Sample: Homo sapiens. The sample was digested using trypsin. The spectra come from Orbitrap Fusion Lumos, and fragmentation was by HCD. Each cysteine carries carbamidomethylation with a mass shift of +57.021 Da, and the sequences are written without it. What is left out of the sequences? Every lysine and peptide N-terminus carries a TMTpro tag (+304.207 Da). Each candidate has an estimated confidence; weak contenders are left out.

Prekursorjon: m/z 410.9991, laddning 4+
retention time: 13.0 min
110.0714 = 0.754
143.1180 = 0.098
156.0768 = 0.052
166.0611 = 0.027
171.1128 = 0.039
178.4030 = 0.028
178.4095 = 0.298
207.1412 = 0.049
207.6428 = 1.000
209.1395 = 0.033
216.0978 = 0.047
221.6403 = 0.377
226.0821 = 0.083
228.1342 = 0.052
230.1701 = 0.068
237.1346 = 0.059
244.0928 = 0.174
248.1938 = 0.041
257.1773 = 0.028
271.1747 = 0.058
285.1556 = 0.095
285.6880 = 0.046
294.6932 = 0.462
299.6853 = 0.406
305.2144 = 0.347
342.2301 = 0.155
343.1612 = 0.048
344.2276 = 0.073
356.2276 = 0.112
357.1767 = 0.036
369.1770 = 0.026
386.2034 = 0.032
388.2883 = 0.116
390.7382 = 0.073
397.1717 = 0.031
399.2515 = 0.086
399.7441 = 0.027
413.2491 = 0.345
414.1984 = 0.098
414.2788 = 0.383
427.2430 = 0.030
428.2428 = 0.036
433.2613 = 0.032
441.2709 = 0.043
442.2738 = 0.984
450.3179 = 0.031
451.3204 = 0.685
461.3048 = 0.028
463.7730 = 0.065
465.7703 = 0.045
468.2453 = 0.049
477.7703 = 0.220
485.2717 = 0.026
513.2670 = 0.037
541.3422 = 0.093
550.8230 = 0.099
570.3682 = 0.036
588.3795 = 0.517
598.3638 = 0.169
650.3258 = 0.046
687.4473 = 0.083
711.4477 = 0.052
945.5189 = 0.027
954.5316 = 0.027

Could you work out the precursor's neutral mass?
(m/z − 1.00728) × 4 = 1639.967 Da.

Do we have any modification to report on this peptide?
No reportable modification.

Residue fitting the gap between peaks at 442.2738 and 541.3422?
The gap is 99.0684, which matches valine (V), residue mass 99.0684.

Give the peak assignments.
451.3204 → y1 +K
588.3795 → y2 +H
294.6932 → y2(2+)
687.4473 → y3 +V
344.2276 → y3(2+)
465.7703 → y5(2+) +NE
550.8230 → y7(2+) +GL
442.2738 → b1 +H
221.6403 → b1(2+)
541.3422 → b2 +V
271.1747 → b2(2+)
598.3638 → b3 +G
299.6853 → b3(2+)
711.4477 → b4 +L
356.2276 → b4(2+)
413.2491 → b5(2+) +N
954.5316 → b6 +E
477.7703 → b6(2+)
399.7441 → y4-H2O(2+)
414.2788 → a1
570.3682 → a3
143.1180 → internal-GL-CO
171.1128 → internal-GL
209.1395 → internal-VH-CO
216.0978 → internal-NE-CO
226.0821 → internal-NE-H2O
228.1342 → internal-LN
237.1346 → internal-VH
244.0928 → internal-NE
285.1556 → internal-GLN
343.1612 → internal-NEV
357.1767 → internal-LNE
414.1984 → internal-GLNE
110.0714 → Imm-H
305.2144 → cleaved tag

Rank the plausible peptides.
HVGLNEVHK
Confidence in the match: secure, 99%

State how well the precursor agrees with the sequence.
Computed m/z 410.9987, giving +1.1 ppm error.

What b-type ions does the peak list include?
b1, b2, b3, b4, b5 and b6.